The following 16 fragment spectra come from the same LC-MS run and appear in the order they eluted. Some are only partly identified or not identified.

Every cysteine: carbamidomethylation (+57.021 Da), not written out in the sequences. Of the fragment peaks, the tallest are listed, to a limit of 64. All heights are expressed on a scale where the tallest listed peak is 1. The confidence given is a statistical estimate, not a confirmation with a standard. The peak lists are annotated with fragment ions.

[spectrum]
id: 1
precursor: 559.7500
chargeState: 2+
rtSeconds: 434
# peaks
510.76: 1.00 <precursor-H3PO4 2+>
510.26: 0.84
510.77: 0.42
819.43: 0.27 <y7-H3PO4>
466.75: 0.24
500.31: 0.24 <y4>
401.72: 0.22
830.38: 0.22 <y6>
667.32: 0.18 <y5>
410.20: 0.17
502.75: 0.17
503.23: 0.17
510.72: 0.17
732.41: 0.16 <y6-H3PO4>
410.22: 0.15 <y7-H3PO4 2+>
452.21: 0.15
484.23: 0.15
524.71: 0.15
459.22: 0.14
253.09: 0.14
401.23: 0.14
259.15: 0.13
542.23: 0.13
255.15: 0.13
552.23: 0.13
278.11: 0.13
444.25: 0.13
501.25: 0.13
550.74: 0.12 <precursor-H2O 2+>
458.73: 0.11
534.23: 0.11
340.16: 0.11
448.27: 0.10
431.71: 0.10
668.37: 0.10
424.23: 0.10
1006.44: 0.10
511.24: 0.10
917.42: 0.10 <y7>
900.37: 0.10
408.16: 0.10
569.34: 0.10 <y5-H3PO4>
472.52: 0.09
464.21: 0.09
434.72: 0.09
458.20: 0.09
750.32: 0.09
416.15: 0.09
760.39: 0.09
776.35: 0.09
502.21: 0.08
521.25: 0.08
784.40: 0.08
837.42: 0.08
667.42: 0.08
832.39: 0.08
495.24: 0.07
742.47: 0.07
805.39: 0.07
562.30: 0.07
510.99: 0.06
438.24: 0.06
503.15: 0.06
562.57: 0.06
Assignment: NSSYS(ph)PQKK
Chance of being right: 99%
Mods: phosphorylation on S5
Molecular formula: C44H72N13O19P
Bonds covered: 4 of 8
Organism: Homo sapiens

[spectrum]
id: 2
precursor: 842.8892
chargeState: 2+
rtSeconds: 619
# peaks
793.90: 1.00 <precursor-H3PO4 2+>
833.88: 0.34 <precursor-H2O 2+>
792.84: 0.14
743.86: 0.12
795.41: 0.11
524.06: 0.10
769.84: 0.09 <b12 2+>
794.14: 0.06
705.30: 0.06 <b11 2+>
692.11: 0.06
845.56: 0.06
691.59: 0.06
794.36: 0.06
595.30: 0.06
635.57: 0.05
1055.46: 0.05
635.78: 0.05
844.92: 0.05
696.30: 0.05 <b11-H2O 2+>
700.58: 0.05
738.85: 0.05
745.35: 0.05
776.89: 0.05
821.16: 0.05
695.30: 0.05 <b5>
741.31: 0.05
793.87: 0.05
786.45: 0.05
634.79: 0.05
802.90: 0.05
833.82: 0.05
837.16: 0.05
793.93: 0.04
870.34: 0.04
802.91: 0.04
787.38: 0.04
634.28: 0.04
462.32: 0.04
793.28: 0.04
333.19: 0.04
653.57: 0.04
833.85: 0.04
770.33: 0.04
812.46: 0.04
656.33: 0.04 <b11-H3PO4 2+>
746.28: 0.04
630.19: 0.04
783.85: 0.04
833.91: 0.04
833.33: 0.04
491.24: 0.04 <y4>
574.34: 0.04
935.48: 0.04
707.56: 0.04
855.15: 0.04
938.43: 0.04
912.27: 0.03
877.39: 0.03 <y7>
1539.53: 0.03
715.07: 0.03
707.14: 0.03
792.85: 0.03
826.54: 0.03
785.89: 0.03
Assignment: RRSQS(ph)IEQESQEK
Chance of being right: 45%
Not ruled out: RRS(ph)QSIEQESQEK (40%)
These differ only in where the modification sits.
Organism: Homo sapiens

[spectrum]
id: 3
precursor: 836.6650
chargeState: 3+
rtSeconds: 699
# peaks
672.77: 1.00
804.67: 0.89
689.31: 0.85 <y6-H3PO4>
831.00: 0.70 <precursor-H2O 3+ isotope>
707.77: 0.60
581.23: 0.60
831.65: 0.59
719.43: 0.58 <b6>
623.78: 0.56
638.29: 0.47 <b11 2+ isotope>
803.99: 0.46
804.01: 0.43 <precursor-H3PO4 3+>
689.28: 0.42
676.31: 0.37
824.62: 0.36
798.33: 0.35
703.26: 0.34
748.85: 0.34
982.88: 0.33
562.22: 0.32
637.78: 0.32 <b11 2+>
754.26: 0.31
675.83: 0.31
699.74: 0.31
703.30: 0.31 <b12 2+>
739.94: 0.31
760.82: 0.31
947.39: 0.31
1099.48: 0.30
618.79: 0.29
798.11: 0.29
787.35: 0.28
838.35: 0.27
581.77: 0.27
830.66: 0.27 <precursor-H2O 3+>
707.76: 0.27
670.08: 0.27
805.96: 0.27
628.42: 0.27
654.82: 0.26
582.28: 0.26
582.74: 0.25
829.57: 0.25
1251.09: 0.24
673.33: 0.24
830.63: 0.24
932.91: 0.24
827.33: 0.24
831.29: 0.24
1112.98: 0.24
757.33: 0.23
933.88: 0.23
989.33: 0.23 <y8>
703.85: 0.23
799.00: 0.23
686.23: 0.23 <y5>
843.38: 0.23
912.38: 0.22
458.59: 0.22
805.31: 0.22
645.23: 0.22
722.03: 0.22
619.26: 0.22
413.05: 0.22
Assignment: PVTHRKSDAS(ph)DMNSDTS(ph)PSCR
Chance of being right: 35%
Not ruled out: PVTHRKS(ph)DASDMNSDTS(ph)PSCR (35%); PVTHRKSDAS(ph)DMNSDTSPS(ph)CR (5%); PVTHRKS(ph)DASDMNSDTSPS(ph)CR (5%)
These differ only in where the modification sits.

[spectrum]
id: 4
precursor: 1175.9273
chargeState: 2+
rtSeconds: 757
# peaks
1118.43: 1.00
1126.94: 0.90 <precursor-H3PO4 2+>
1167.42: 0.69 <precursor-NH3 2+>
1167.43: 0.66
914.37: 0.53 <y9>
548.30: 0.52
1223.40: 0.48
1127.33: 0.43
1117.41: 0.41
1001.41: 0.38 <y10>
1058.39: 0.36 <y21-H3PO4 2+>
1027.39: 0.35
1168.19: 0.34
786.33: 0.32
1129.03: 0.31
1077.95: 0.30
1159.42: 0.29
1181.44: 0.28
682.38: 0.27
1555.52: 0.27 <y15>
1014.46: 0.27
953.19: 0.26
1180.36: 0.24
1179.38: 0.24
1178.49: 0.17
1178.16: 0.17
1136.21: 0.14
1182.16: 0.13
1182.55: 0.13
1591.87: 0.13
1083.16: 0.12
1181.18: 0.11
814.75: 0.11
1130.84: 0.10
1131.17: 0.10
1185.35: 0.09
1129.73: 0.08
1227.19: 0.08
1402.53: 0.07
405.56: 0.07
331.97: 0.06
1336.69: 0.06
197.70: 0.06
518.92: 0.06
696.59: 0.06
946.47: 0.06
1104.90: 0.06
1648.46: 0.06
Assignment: HLDGEEDGSS(ph)DQSQAS(ph)GTTGGR
Chance of being right: 20%
Not ruled out: HLDGEEDGSS(ph)DQSQASGTT(ph)GGR (5%); HLDGEEDGSS(ph)DQSQASGT(ph)TGGR (5%); HLDGEEDGSSDQS(ph)QAS(ph)GTTGGR (5%)
These differ only in where the modification sits.

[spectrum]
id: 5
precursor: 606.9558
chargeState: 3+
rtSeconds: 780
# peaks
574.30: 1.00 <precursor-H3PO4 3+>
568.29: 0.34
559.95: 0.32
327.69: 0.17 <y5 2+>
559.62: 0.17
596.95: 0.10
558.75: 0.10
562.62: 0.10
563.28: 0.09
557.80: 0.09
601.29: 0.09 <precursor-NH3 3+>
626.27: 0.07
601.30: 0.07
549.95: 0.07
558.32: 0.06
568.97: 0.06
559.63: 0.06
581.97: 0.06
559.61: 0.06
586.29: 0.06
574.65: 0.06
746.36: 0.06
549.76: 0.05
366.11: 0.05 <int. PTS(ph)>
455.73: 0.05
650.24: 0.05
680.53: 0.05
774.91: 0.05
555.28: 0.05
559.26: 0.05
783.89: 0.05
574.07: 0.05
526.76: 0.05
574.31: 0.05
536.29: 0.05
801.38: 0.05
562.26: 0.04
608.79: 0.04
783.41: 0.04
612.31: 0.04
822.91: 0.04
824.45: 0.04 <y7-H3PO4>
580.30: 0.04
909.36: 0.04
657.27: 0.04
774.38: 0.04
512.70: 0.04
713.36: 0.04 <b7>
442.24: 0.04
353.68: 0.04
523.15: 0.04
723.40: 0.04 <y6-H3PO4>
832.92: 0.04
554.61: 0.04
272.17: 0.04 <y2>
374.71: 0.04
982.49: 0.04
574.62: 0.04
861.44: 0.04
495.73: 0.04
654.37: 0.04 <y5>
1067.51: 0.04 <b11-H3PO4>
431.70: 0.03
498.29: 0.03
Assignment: RPAEATSSPTS(ph)PERPR
Chance of being right: 70%
Not ruled out: RPAEATSS(ph)PTSPERPR (15%)
These differ only in where the modification sits.
Organism: Homo sapiens

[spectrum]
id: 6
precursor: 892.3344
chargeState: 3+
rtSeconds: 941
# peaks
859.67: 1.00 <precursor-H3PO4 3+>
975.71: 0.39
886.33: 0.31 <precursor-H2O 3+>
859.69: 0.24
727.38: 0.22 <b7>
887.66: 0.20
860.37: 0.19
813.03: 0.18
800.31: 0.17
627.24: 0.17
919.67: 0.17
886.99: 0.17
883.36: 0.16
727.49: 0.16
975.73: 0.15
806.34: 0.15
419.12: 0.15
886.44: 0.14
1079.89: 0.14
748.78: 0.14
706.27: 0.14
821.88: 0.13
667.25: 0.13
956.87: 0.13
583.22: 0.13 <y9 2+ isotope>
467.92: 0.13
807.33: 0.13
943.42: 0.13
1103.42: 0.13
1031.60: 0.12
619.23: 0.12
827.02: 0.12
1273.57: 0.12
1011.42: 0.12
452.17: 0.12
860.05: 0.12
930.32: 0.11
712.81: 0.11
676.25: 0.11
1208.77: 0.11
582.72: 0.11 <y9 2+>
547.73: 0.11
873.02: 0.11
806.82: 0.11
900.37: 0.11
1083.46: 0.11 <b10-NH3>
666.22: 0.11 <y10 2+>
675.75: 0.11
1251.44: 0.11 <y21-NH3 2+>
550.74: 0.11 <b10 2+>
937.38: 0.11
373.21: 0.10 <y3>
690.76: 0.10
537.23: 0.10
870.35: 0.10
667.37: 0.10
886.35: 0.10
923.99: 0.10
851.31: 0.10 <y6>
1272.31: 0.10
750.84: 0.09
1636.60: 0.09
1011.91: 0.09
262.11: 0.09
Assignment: RPSTAVDEEDEDS(ph)PSECHT(ph)PEK
Chance of being right: 80%

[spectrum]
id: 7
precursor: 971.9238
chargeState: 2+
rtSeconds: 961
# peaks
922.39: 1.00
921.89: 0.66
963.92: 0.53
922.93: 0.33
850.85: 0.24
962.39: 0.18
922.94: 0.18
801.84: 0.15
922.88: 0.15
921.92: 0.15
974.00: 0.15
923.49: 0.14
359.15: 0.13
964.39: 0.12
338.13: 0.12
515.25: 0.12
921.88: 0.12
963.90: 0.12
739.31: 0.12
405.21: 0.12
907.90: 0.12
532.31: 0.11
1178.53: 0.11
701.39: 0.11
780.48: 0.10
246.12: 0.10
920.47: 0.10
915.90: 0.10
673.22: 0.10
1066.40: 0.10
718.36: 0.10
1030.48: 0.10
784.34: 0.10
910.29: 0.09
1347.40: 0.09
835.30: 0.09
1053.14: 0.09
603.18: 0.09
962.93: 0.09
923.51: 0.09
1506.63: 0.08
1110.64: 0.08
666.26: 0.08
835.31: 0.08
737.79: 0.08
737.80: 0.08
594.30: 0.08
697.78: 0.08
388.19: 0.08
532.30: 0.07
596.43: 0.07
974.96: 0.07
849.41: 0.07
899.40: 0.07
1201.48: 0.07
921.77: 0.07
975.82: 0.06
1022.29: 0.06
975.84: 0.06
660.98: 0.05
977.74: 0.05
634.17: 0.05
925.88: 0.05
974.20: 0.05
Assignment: unknown

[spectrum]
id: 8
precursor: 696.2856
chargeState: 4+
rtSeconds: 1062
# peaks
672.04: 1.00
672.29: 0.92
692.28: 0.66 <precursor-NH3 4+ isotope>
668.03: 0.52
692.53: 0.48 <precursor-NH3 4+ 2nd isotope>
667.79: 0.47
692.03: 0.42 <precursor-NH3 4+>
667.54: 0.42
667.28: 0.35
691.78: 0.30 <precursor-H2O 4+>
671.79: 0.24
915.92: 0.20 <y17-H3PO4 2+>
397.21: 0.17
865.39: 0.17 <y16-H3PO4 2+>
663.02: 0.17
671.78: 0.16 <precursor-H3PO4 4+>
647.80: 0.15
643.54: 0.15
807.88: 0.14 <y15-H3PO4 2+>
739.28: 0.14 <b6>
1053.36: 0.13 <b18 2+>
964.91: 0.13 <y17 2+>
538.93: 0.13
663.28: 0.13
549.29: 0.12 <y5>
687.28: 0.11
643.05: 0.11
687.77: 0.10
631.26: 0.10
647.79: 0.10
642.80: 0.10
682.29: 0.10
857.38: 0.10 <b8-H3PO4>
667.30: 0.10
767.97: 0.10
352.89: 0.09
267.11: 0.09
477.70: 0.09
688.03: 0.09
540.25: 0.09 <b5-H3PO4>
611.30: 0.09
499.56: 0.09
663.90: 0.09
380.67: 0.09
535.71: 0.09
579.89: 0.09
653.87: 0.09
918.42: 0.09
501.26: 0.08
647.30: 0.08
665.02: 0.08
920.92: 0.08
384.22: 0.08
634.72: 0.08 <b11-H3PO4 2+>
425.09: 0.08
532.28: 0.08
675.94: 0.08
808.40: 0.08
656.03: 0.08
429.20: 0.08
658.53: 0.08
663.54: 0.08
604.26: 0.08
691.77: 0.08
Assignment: QRGS(ph)ETDTDS(ph)EIHESASDKDSLSK
Chance of being right: 50%
Not ruled out: QRGS(ph)ETDTDSEIHES(ph)ASDKDSLSK (15%); QRGS(ph)ETDTDSEIHESAS(ph)DKDSLSK (10%); QRGSET(ph)DTDS(ph)EIHESASDKDSLSK (5%)
These differ only in where the modification sits.

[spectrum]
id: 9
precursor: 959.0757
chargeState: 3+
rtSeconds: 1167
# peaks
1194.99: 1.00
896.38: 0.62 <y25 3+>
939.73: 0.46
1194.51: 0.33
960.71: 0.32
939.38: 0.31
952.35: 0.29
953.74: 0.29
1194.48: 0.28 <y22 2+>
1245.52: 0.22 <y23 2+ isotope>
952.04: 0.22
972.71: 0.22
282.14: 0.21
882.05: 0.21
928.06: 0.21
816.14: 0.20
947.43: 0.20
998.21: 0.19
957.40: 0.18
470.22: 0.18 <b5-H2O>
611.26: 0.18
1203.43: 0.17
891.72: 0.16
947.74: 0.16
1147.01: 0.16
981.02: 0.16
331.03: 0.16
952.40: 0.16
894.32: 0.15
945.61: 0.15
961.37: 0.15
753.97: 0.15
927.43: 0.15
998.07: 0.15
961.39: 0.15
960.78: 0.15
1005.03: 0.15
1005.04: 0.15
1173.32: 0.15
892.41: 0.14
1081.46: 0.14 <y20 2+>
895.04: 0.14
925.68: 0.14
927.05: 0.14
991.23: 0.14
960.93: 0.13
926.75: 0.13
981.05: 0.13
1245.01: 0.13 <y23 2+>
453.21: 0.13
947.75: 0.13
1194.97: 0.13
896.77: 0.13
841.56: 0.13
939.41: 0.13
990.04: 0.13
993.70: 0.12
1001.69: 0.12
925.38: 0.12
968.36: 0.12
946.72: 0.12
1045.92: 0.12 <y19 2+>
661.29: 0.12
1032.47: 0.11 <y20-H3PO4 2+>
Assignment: TSPTTPEASATNSPCTS(ph)KPAT(ph)PAPSEK
Chance of being right: 10%
Not ruled out: TSPTTPEASATNSPCTSKPAT(ph)PAPS(ph)EK (10%); TSPTTPEASATNS(ph)PCTS(ph)KPATPAPSEK (10%); TSPTTPEASATNS(ph)PCTSKPAT(ph)PAPSEK (10%)
These differ only in where the modification sits.

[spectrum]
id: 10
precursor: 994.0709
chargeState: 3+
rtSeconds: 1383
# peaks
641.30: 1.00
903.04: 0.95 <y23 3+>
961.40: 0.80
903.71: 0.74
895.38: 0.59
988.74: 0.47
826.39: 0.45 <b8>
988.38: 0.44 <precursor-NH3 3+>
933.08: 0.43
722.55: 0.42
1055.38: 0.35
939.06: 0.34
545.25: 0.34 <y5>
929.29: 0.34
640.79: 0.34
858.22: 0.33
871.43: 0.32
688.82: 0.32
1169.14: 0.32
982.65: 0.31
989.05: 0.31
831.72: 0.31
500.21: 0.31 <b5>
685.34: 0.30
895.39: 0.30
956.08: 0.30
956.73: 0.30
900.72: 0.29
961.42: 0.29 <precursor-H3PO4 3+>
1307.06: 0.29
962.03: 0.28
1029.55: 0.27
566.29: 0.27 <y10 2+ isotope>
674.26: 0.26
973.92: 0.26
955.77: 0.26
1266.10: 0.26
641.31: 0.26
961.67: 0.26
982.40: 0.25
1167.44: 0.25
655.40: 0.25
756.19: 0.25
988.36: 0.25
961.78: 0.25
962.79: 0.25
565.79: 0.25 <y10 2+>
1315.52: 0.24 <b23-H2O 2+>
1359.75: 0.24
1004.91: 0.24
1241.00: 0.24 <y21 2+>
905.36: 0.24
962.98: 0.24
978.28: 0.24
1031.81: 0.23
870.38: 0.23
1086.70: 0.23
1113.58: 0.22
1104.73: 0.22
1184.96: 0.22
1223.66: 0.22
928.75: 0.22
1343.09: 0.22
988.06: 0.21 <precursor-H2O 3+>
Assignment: DSAPELNVSS(ph)S(ph)ETEEDKEEAKPDGEK
Chance of being right: 15%
Not ruled out: DSAPELNVS(ph)SS(ph)ETEEDKEEAKPDGEK (10%); DSAPELNVS(ph)S(ph)SETEEDKEEAKPDGEK (10%); DSAPELNVSS(ph)SET(ph)EEDKEEAKPDGEK (10%)
These differ only in where the modification sits.

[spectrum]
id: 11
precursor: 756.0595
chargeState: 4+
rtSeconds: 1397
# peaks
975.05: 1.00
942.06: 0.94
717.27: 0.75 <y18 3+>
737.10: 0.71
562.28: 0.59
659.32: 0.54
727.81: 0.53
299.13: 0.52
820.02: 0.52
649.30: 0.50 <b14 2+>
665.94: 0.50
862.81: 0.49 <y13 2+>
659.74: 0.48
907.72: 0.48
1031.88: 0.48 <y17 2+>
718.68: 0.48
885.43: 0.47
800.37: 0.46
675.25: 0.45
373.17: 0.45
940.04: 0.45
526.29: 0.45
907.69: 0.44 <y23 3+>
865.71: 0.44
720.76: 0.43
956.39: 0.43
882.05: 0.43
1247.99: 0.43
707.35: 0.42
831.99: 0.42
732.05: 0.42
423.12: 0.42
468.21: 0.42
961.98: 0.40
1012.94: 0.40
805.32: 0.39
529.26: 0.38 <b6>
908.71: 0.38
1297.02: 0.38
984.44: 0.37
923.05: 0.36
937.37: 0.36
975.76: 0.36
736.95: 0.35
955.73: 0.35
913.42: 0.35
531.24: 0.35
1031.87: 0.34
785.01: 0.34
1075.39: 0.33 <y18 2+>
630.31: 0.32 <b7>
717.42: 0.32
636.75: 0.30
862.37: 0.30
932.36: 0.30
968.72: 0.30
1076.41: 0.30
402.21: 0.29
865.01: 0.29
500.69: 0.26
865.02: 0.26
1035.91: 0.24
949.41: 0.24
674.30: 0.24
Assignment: VGGSEVTELSGSGHDSSYY(ph)DDRSDHER
Chance of being right: 60%
Not ruled out: VGGSEVTELSGSGHDSSY(ph)YDDRSDHER (20%)
These differ only in where the modification sits.

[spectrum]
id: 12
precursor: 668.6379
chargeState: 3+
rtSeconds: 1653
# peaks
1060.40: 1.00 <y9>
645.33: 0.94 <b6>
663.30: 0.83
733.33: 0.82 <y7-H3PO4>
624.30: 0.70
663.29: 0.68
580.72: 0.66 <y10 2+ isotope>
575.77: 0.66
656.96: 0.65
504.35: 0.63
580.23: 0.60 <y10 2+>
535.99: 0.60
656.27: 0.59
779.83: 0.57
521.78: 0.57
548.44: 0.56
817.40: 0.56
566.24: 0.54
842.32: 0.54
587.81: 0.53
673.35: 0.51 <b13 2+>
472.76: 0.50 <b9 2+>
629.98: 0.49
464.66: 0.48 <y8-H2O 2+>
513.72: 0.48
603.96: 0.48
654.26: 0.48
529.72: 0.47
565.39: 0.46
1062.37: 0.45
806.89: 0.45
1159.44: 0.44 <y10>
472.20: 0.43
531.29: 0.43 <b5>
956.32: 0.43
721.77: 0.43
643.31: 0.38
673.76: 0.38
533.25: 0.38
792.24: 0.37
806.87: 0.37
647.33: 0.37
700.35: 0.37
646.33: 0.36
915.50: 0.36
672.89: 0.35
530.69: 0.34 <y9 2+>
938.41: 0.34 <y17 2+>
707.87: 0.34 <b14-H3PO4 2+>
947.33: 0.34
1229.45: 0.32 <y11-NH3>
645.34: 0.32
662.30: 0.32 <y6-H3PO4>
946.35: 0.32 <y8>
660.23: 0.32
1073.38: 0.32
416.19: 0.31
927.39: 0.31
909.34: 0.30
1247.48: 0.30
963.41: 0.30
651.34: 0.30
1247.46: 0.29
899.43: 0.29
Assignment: KFPASNISVNDATS(ph)SEEK
Chance of being right: 45%
Not ruled out: KFPASNISVNDATSS(ph)EEK (35%); KFPASNISVNDAT(ph)SSEEK (15%)
These differ only in where the modification sits.
Organism: Homo sapiens

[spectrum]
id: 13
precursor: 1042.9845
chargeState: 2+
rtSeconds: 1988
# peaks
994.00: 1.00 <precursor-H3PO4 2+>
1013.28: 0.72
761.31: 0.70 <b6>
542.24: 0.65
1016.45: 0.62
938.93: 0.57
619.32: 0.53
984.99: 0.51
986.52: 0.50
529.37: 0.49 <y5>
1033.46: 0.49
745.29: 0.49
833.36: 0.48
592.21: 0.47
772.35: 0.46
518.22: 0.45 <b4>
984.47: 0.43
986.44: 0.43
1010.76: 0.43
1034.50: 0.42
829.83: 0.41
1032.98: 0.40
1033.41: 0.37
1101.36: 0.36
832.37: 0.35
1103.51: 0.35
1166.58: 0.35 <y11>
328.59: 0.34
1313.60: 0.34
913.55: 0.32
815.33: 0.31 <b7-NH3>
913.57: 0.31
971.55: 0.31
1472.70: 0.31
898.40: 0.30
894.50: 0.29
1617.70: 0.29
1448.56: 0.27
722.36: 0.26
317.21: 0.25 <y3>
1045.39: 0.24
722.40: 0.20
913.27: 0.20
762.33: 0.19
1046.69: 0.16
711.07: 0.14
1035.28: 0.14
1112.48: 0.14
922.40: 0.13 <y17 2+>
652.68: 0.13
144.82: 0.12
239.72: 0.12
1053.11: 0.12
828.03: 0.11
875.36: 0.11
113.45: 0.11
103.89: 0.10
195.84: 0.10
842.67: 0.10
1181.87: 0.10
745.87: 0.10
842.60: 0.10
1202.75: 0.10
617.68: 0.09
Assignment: QLM(ox)EQDASSS(ph)PSAQVIGLK
Chance of being right: 50%
Not ruled out: QLM(ox)EQDASSSPS(ph)AQVIGLK (20%); QLM(ox)EQDASS(ph)SPSAQVIGLK (15%)
These differ only in where the modification sits.
Organism: Homo sapiens

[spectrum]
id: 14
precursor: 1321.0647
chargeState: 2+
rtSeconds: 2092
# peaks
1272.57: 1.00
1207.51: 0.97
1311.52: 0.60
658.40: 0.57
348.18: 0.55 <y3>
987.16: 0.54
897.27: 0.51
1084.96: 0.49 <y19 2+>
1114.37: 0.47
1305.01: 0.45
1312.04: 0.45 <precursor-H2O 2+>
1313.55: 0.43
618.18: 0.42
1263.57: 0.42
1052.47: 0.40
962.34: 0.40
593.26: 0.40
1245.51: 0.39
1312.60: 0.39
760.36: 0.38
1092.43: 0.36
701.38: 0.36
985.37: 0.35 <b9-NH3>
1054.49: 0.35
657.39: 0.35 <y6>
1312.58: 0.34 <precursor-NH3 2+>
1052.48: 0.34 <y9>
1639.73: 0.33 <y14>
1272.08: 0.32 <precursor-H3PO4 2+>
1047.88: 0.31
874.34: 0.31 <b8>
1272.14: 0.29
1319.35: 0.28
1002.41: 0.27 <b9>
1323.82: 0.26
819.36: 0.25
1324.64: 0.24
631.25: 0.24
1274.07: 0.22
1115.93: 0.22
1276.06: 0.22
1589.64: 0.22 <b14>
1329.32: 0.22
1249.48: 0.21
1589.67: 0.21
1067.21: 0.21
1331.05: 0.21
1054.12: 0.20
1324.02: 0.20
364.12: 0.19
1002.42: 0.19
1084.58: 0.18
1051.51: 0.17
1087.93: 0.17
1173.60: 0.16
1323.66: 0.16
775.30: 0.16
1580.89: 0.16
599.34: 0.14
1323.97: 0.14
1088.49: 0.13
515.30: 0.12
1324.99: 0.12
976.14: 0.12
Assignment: IDEDGENTQIEDTEPMS(ph)PVLNSK
Chance of being right: 90%
Mods: phosphorylation on S17
Molecular formula: C105H170N27O48PS
Bonds covered: 6 of 22
Organism: Homo sapiens

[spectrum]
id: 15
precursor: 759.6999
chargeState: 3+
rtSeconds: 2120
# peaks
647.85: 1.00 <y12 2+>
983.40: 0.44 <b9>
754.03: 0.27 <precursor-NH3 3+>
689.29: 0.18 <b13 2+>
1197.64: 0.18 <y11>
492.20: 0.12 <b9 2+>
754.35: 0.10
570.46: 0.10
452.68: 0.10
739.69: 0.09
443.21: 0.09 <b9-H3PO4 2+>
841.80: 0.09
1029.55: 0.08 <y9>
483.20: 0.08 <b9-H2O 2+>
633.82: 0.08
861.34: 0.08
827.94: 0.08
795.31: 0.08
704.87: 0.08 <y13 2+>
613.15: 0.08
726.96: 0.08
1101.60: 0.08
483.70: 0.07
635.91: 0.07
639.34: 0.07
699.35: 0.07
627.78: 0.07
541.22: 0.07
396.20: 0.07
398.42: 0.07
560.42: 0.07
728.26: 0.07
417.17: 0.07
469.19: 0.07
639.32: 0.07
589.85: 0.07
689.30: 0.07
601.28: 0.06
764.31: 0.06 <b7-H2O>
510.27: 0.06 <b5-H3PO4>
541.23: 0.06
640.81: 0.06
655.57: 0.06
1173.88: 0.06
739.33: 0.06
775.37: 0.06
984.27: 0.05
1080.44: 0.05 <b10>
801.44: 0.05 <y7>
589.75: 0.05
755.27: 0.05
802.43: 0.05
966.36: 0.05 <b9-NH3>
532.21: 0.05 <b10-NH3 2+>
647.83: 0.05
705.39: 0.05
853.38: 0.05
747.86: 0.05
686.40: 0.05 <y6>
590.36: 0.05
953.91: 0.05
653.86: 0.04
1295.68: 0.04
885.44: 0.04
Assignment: RVNS(ph)ASSSNPPAEVDPDTILK
Chance of being right: 50%
Not ruled out: RVNSAS(ph)SSNPPAEVDPDTILK (20%); RVNSASS(ph)SNPPAEVDPDTILK (15%)
These differ only in where the modification sits.
Organism: Homo sapiens

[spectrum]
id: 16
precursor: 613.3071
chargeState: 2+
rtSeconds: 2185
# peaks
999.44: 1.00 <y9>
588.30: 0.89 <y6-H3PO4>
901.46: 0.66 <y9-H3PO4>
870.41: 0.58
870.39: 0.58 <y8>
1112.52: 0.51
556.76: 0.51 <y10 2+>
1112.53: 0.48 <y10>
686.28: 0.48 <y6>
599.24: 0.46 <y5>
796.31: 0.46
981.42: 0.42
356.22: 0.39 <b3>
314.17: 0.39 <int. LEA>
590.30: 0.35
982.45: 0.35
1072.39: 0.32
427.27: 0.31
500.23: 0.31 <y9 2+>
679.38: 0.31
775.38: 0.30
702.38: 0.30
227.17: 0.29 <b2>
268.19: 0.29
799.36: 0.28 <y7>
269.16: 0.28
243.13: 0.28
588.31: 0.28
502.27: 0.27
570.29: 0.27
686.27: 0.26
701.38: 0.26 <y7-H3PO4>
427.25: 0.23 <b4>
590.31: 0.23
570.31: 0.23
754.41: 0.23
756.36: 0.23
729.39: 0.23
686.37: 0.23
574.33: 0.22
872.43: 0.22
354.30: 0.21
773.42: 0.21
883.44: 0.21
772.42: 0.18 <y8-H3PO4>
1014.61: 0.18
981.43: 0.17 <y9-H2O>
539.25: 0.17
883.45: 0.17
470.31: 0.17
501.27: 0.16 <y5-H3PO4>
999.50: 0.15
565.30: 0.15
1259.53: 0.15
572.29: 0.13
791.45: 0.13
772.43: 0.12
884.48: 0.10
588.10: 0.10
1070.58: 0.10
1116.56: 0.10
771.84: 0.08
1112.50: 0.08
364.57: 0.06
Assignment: LLEAISS(ph)LDGK
Chance of being right: 98%
Mods: phosphorylation on S7
Molecular formula: C50H89N12O21P
Bonds covered: 6 of 10
Organism: Homo sapiens

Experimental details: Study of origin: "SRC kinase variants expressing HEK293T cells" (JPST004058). Organism(s): Homo sapiens. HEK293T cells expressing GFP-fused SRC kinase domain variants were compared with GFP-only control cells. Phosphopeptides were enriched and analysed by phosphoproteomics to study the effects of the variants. Conditions of this sample: strain: HEK293T; material: cell lysate; extract: TiO2 phosphopeptide enrichment; genotype: GFP only (control). Peptides were generated by digestion with trypsin.